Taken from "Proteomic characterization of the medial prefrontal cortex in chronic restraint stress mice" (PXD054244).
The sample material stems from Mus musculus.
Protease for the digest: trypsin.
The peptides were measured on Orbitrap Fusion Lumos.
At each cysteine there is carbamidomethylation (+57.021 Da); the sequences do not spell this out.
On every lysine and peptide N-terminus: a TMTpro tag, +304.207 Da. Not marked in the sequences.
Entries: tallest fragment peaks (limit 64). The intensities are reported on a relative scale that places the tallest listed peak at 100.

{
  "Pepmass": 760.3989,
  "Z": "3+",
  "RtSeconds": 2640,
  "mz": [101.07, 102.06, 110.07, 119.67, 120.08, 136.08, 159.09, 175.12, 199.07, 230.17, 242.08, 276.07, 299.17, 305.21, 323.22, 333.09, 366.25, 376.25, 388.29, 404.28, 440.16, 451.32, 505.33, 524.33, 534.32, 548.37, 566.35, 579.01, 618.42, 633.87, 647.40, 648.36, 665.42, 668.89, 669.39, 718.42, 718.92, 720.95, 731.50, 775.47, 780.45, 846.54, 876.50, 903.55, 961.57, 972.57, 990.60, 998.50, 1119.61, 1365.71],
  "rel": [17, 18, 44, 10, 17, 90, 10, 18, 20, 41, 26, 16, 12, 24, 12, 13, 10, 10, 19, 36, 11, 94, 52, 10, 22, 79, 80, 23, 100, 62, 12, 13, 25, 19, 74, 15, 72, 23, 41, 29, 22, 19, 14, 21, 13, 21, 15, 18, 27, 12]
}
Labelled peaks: imm. E 102.06 | imm. Y 136.08 | internal CD 276.07 | whole tag 305.21 | internal GCD 333.09 | b1 404.28 | y1 451.32 | b2 505.33 | y2 566.35 | b3 618.42 | y3-H2O 647.40 | y3 665.42 | b4 731.50 | y4 780.45 | b5 846.54 | b6 903.55 | b7-H2O 972.57 | b8 1119.61
Putative IDs:
* VTLLDGSEYGCDVDK, probability 0.99
Mods: only the fixed ones
Molecular formula: C86[13C]14H161N19[15N]4O34S
Calculated monoisotopic mass: 2278.1648 Da
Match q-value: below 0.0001
Neutral mass: 2278.175 Da